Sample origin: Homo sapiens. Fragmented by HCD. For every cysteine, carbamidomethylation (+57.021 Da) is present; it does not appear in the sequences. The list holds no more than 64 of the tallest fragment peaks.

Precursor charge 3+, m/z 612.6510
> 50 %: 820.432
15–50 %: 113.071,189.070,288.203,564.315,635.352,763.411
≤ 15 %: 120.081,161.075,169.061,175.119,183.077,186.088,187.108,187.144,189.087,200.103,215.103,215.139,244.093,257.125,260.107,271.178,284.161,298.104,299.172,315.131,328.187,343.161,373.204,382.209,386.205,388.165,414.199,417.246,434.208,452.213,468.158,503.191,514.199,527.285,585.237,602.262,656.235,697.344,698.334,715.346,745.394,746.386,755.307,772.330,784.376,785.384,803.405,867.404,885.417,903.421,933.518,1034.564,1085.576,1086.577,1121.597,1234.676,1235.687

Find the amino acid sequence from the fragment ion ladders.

Neutral mass 1834.931 Da (precursor m/z 612.6510, 3+).

y series, reading in from the C-terminus, initial value water plus a proton (19.018):
y1 175.119: +156.101 = R
y2 288.203: +113.084 = L/I
y3 417.246: +129.043 = E
y4 564.315: +147.069 = F
y5 635.352: +71.037 = A
y6 763.411: +128.059 = Q
y7 820.432: +57.021 = G
y8 933.518: +113.086 = L/I
y9 1034.564: +101.046 = T
y10 1121.597: +87.033 = S
y11 1234.676: +113.079 = L/I
Between the last y ion and the whole peptide (MH+): 601.26 = an unread stretch

From a start of one proton (1.007), the b ions read from the N-terminal end:
b2 189.070: +188.063 = a gap that fits G + M, or S + T (order open)
b3 260.107: +71.037 = A
b4 388.165: +128.058 = Q
b5 503.191: +115.026 = D
b6 602.262: +99.071 = V
b7 715.346: +113.084 = L/I
b9 903.421: +188.075 = a gap that fits G + M, or S + T (order open)

Reading, N- to C-terminus: <188.063>AQDVLSTLGQAFELR (unresolved stretches are given as masses). Any L could be I.

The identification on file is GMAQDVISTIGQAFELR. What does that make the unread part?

GM accounts for the 188.063 gap (calc. 188.062).
Its calculated mass is 1834.925 Da, and the precursor gives 1834.931.

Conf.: near certain, 99%
Interpreted peaks: 120.081 [Imm-F], 161.075 [a2], 175.119 [y1], 186.088 [internal-GQ], 187.108 [internal-DV-CO], 187.144 [internal-TI-CO], 189.070 [b2], 189.087 [internal-ST], 200.103 [internal-AQ], 215.103 [internal-DV], 215.139 [internal-TI], 244.093 [internal-QD], 257.125 [internal-GQA], 260.107 [b3], 271.178 [y2-NH3], 288.203 [y2], 299.172 [internal-IGQ], 315.131 [internal-AQD], 328.187 [internal-DVI], 343.161 [internal-QDV], 373.204 [y6-H2O++], 382.209 [y6++], 388.165 [b4], 414.199 [internal-AQDV], 417.246 [y3], 503.191 [b5], 564.315 [y4], 585.237 [b6-NH3], 602.262 [b6], 635.352 [y5], 715.346 [b7], 745.394 [y6-H2O], 746.386 [y6-NH3], 763.411 [y6], 803.405 [y7-NH3], 820.432 [y7], 885.417 [b9-H2O], 903.421 [b9], 933.518 [y8], 1034.564 [y9], 1121.597 [y10], 1234.676 [y11], 1235.687 [y11 isotope]